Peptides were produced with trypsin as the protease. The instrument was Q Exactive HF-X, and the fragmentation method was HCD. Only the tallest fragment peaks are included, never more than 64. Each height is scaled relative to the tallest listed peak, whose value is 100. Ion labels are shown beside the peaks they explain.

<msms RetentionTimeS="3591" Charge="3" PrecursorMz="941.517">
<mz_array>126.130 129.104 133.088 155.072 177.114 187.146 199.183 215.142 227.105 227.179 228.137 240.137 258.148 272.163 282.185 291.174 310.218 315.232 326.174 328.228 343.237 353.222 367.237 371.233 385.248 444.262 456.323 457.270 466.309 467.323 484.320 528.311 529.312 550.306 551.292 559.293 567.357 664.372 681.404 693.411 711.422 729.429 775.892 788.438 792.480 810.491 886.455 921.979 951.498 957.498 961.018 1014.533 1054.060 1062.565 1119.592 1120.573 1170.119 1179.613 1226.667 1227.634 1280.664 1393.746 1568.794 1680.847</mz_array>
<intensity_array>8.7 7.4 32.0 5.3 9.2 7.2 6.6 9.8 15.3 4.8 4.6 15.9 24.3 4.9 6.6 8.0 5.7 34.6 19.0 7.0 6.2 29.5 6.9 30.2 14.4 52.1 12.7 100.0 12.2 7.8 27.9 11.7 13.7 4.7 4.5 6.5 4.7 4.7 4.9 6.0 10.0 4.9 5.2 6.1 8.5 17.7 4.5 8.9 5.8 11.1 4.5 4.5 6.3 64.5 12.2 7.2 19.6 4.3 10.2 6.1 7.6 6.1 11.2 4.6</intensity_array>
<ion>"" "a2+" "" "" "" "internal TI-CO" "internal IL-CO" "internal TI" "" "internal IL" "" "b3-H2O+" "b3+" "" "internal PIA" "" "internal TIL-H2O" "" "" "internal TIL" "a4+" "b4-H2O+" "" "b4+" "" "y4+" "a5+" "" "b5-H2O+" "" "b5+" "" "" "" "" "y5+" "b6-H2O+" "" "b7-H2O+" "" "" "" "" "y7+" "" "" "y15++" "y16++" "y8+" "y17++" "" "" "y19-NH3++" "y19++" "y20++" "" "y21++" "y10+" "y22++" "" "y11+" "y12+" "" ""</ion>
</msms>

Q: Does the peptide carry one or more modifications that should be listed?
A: The answer is no.

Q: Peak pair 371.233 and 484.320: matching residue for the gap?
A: The residue matching the gap of 113.087 is leucine or isoleucine (L/I), residue mass 113.084.

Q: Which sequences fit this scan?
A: GVTILTNPIAANTYLTDLYTKDPATR (99%)